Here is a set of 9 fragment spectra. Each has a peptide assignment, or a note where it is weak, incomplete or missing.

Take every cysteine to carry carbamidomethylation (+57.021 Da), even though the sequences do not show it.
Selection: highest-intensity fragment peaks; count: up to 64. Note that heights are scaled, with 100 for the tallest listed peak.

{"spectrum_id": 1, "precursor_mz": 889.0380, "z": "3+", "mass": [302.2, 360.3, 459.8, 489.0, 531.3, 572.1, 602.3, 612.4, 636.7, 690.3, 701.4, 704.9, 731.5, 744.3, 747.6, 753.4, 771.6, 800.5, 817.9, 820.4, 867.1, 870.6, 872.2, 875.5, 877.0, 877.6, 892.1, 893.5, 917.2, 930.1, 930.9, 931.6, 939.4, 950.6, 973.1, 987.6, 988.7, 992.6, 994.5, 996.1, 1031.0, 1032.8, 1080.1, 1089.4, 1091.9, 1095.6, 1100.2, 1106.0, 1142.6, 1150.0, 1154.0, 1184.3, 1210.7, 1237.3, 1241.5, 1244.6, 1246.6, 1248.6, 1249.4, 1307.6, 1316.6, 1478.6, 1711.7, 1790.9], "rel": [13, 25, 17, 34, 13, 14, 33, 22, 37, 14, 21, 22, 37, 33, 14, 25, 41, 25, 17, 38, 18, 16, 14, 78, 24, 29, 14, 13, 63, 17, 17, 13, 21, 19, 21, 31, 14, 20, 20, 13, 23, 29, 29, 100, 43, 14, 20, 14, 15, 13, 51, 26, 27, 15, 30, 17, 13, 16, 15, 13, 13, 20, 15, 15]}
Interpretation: QGS[Phospho]ITS[Phospho]AEGDAAADAATLSGELENAR
Conf.: low, 40%
Runners-up: QGS[Phospho]IT[Phospho]SAEGDAAADAATLSGELENAR (very low, 30%); QGSIT[Phospho]S[Phospho]AEGDAAADAATLSGELENAR (very low, 25%)
These differ only in where the modification sits.
Fragment matches under the best match: 360.3 -> y3 | 489.0 -> y4 | 602.3 -> y5 | 731.5 -> y6 | 744.3 -> b15-H2O++ | 753.4 -> b15++ | 875.5 -> y8 | 893.5 -> b9-H3PO4 | 939.4 -> b19++ | 1032.8 -> b21++ | 1080.1 -> b22-H2O++ | 1142.6 -> y11-H2O | 1210.7 -> b24++ | 1237.3 -> b25-H2O++ | 1248.6 -> b12 | 1249.4 -> b12 M+1 | 1478.6 -> b16-H3PO4 | 1790.9 -> b18

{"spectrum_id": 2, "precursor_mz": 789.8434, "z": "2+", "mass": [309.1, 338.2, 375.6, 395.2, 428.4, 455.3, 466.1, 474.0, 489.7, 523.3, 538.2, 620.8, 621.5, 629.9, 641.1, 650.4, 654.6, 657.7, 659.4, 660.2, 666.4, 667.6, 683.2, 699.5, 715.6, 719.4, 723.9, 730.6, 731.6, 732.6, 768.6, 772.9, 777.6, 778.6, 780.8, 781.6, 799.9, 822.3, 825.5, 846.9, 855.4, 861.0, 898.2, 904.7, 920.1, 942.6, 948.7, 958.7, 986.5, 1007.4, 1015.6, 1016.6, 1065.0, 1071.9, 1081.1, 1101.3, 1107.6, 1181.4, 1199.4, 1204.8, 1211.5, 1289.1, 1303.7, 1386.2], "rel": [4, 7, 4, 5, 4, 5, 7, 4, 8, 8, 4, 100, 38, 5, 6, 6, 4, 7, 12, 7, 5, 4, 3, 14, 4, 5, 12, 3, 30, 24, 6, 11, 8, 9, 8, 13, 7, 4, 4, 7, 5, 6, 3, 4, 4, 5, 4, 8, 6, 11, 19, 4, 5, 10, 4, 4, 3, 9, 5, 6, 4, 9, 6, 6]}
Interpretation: [Acetyl]-S[Phospho]EPGAGPSDGQVVTR
Conf.: very high, 99%
Mods: acetylation on the N-terminus and phosphorylation on S1; Monoisotopic mass: 1577.6723 Da; Residues whose order the peaks leave open: S1-E2, P3-A5, P7-D9, G10-V13, T14-R15
Fragment matches: 338.2 -> b3-H3PO4 | 395.2 -> b4-H3PO4 | 466.1 -> b5-H3PO4 | 523.3 -> b6-H3PO4 | 620.8 -> y13++ | 659.4 -> y6 | 660.2 -> y6 M+1 | 822.3 -> b9-H3PO4 | 958.7 -> y9 | 1007.4 -> b11-H3PO4 | 1015.6 -> y10 | 1016.6 -> y10 M+1 | 1303.7 -> b13

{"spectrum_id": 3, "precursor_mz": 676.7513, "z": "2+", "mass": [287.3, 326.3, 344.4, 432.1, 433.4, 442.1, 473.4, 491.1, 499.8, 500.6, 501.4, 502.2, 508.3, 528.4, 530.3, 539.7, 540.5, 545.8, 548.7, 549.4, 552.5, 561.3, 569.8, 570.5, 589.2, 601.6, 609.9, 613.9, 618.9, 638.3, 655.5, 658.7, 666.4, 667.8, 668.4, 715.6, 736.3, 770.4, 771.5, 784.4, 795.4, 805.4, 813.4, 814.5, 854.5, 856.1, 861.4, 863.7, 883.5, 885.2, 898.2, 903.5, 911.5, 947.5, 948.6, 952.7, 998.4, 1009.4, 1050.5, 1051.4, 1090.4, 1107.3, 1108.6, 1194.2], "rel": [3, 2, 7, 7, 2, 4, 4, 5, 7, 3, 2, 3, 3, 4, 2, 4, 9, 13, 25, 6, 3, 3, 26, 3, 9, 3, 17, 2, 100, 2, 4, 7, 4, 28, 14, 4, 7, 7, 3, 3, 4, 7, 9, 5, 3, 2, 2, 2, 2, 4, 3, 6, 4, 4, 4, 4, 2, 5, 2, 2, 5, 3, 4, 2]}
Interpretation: TGSGFS[Phospho]FFGT[Phospho]GK
Conf.: very high, 98%
Mods: phosphorylation on S6 and phosphorylation on T10; Monoisotopic mass: 1351.4887 Da; Residues whose order the peaks leave open: T1-S3, F5-F7, G9-K12
Fragment matches: 287.3 -> y3-H3PO4 | 344.4 -> y4-H3PO4 | 432.1 -> b5-H2O | 442.1 -> y4 | 548.7 -> y10-H3PO4++ | 589.2 -> y5 | 638.3 -> y6-H3PO4 | 666.4 -> b7-H3PO4 | 667.8 -> p-H2O++ | 805.4 -> y7-H3PO4 | 813.4 -> b8-H3PO4 | 814.5 -> b8-H3PO4 M+1 | 885.2 -> y7-H2O | 911.5 -> b8 | 1009.4 -> y9-H3PO4 | 1050.5 -> y8 | 1090.4 -> y9-NH3 | 1107.3 -> y9

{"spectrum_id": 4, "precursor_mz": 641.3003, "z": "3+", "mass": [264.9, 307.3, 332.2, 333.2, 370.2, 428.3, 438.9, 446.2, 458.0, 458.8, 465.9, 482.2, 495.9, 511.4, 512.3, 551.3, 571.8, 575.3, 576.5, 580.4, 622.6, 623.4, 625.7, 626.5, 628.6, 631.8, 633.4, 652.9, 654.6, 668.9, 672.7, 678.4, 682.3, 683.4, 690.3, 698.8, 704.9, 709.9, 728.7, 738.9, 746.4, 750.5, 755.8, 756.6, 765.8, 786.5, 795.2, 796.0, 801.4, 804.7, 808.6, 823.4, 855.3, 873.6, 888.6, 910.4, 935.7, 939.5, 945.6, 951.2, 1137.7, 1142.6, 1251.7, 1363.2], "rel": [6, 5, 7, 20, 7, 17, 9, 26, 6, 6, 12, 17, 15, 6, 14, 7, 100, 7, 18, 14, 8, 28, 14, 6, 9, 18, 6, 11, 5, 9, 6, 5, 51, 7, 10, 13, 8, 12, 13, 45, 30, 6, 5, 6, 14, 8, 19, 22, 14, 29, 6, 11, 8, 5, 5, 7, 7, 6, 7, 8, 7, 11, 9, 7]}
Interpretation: S[Phospho]M[Oxidation]PPSALPDEELLLDAK
Conf.: high, 90%
Runners-up: SM[Oxidation]PPS[Phospho]ALPDEELLLDAK (very low, 10%)
These differ only in where the modification sits.
Mods: phosphorylation on S1 and oxidation on M2; Monoisotopic mass: 1920.8792 Da; Residues whose order the peaks leave open: S1-M2, P4-A6, P8-D9, D15-A16
Fragment matches under the best match: 333.2 -> y3 | 428.3 -> y4-H2O | 446.2 -> y4 | 465.9 -> y8++ | 512.3 -> b10-H3PO4++ | 571.8 -> y10++ | 625.7 -> b11++ | 628.6 -> y11++ | 633.4 -> b12-H3PO4++ | 682.3 -> b12++ or b7-H3PO4 | 690.3 -> b13-H3PO4++ | 738.9 -> b13++ | 746.4 -> b14-H3PO4++ | 755.8 -> y14++ | 786.5 -> b14-H2O++ | 801.4 -> y7 | 804.7 -> y15++ | 888.6 -> b16++ | 1142.6 -> y10

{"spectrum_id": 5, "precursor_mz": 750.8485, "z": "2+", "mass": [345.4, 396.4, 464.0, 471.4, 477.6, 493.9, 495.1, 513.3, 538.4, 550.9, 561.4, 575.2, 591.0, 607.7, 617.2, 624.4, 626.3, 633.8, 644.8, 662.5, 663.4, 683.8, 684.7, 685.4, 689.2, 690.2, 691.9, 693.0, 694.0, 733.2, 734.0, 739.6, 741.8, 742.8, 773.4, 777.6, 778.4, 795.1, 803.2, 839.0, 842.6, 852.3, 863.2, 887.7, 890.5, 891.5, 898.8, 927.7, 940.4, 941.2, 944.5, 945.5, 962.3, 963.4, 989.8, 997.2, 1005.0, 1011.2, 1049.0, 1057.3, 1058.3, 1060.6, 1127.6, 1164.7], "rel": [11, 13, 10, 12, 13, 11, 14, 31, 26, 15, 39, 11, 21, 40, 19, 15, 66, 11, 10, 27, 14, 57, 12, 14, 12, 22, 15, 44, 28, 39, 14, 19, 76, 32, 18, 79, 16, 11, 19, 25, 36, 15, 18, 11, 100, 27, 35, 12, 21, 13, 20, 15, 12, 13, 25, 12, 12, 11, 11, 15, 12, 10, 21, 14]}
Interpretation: AVS[Phospho]SSVLDTSEGIR
Conf.: moderate, 75%
Runners-up: AVSS[Phospho]SVLDTSEGIR (very low, 20%); AVSSS[Phospho]VLDTSEGIR (very low, 5%)
These differ only in where the modification sits.
Fragment matches under the best match: 345.4 -> y3 | 513.3 -> b6-H3PO4 | 561.4 -> y5 | 626.3 -> b7-H3PO4 | 662.5 -> y6 | 663.4 -> y6 M+1 | 741.8 -> p-H2O++ | 777.6 -> y7 | 778.4 -> y7 M+1 | 842.6 -> b9-H3PO4 | 890.5 -> y8 | 891.5 -> y8 M+1 | 940.4 -> b9 | 941.2 -> b9 M+1 | 989.8 -> y9

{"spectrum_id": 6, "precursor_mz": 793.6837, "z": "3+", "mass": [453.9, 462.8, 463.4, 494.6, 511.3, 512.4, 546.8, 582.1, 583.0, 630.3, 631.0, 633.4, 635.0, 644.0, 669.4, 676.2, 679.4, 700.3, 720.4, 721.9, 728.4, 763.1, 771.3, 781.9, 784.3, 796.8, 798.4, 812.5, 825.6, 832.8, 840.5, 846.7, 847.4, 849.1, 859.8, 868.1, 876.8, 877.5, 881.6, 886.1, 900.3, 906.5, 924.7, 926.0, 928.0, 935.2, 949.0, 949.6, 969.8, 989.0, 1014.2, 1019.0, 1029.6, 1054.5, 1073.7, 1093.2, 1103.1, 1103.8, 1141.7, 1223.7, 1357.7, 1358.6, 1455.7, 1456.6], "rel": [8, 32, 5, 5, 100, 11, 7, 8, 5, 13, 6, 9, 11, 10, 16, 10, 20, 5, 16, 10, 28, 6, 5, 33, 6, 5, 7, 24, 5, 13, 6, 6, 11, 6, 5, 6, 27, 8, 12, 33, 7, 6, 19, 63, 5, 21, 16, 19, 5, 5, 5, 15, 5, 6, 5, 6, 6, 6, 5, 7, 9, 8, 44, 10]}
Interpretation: [Gln->pyro-Glu]-QELESLRS[Phospho]NS[Phospho]PAPASSAPAPAR
Conf.: low, 60%
Runners-up: [Gln->pyro-Glu]-QELES[Phospho]LRSNS[Phospho]PAPASSAPAPAR (very low, 35%)
These differ only in where the modification sits.
Fragment matches under the best match: 462.8 -> y10++ | 511.3 -> y5 | 512.4 -> y5 M+1 | 546.8 -> y12++ | 630.3 -> y13++ | 633.4 -> y18+++ | 644.0 -> b11-H3PO4++ | 669.4 -> y7 | 676.2 -> y19+++ | 679.4 -> b12-H3PO4++ | 721.9 -> y15-H3PO4++ | 812.5 -> b14++ | 849.1 -> y16++ | 886.1 -> b17-H3PO4++ | 900.3 -> y18-H3PO4++ | 906.5 -> y10-H2O | 924.7 -> y10 | 926.0 -> b17-H2O++ | 935.2 -> b17++ | 949.0 -> y18++ | 1103.1 -> b21++ | 1357.7 -> b12-H3PO4 | 1358.6 -> b12-H3PO4 M+1 | 1455.7 -> b12 | 1456.6 -> b12 M+1

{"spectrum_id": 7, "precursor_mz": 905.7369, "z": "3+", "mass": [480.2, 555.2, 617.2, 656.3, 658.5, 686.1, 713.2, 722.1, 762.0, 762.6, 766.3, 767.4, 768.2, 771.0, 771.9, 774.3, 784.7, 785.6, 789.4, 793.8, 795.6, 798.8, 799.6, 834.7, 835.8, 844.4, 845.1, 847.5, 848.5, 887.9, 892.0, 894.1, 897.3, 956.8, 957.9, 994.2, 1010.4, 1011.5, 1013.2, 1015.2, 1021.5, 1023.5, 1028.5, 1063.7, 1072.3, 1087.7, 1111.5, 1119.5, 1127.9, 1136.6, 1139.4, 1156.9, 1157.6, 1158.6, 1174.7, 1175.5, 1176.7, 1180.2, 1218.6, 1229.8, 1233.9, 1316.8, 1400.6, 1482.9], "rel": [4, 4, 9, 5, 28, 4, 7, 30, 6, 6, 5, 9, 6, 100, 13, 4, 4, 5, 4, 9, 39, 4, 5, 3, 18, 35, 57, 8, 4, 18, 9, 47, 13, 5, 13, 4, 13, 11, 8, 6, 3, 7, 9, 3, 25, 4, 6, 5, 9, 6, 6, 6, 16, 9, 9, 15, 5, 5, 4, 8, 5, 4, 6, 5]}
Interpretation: EENAETQILM[Oxidation]PKPSLGSNNGS[Phospho]AM[Oxidation]GK
Conf.: low, 40%
Runners-up: EENAETQILM[Oxidation]PKPSLGS[Phospho]NNGSAM[Oxidation]GK (very low, 25%); EENAETQILM[Oxidation]PKPS[Phospho]LGSNNGSAM[Oxidation]GK (very low, 20%)
These differ only in where the modification sits.
Fragment matches under the best match: 555.2 -> b5-H2O | 656.3 -> b6-H2O | 658.5 -> y13++ | 722.1 -> y15-H3PO4++ or y14++ | 771.0 -> y15++ | 795.6 -> y16-H3PO4++ | 835.8 -> y16-NH3++ or y16-H2O++ | 844.4 -> y16++ | 892.0 -> y17-H2O++ | 897.3 -> b8-H2O | 957.9 -> y18++ | 1010.4 -> b9-H2O | 1021.5 -> y19++ | 1028.5 -> b9 | 1072.3 -> y20++ | 1087.7 -> y21-H3PO4++ | 1136.6 -> y21++ | 1157.6 -> b10-H2O | 1158.6 -> b10-H2O M+1 | 1175.5 -> b10 | 1176.7 -> b10 M+1 | 1180.2 -> y23-H3PO4++ | 1218.6 -> y12 | 1400.6 -> b12

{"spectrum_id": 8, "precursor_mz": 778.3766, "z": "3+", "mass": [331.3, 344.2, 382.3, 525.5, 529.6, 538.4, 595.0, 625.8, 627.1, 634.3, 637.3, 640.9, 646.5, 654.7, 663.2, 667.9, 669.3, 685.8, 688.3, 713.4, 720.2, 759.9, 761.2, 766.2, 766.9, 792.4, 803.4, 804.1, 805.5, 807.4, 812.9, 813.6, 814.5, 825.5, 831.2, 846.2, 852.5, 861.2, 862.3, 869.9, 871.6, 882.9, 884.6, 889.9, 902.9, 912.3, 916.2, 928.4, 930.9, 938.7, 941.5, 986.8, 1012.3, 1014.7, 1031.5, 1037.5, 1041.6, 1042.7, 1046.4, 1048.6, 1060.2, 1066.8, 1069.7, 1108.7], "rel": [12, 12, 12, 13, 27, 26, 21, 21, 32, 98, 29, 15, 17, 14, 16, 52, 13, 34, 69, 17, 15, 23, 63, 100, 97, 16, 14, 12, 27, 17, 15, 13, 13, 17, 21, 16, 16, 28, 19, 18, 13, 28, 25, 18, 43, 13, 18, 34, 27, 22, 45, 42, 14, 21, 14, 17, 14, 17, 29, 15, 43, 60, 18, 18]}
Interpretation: GGQTPGLLGALTPGTAGAWPDS[Phospho]TK
Conf.: low, 60%
Runners-up: GGQTPGLLGALTPGTAGAWPDST[Phospho]K (very low, 35%)
These differ only in where the modification sits.
Fragment matches under the best match: 344.2 -> b4 | 627.1 -> y5 | 634.3 -> y12++ | 688.3 -> b16-H2O++ | 761.2 -> b18++ | 805.5 -> y16++ | 813.6 -> y6 | 852.5 -> b10 | 884.6 -> y7 | 902.9 -> b20++ | 941.5 -> y8 | 1046.4 -> y21++ | 1066.8 -> b12

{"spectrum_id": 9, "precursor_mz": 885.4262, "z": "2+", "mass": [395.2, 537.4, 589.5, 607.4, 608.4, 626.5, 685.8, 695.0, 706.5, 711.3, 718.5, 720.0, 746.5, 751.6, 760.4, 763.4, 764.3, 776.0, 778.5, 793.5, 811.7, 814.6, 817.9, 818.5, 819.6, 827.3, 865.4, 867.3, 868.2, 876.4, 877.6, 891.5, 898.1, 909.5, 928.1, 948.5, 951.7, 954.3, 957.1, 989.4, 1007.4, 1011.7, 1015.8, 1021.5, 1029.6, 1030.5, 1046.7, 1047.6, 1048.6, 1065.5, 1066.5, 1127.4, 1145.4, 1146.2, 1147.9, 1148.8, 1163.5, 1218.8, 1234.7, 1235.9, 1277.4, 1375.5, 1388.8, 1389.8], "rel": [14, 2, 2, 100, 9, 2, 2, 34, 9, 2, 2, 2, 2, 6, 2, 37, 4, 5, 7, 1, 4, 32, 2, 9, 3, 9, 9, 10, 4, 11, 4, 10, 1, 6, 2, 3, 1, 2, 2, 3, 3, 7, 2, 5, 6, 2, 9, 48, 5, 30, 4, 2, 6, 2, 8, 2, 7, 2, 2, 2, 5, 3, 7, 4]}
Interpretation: T[Phospho]SLPGSTGLLGVPDYGR
Conf.: low, 55%
Runners-up: TS[Phospho]LPGSTGLLGVPDYGR (low, 45%)
These differ only in where the modification sits.
Fragment matches under the best match: 395.2 -> y3 | 607.4 -> y5 | 608.4 -> y5 M+1 | 626.5 -> b7-H3PO4 | 695.0 -> y14++ | 706.5 -> y6 | 751.6 -> y15++ | 763.4 -> y7 | 764.3 -> y7 M+1 | 909.5 -> b10-H3PO4 | 1029.6 -> y10-NH3 | 1030.5 -> y10-NH3 M+1 | 1046.7 -> y10 | 1163.5 -> b12 | 1388.8 -> y14 | 1389.8 -> y14 M+1

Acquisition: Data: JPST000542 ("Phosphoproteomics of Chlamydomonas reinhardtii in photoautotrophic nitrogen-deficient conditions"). The study asks which phosphorylation events depend on the kinase TAR1 in Chlamydomonas reinhardtii under photoautotrophic nitrogen-deficient conditions with air containing 5% CO2. Wild type, the tar1-1 mutant and a third line (C1, probably a complemented line) were sampled at 0, 0.5 and 6 h, with four replicates each, for phosphoproteomics. The sample was digested using trypsin. Instrument | LTQ Orbitrap. Low-resolution MS/MS; allow 0.5 m/z on fragment masses.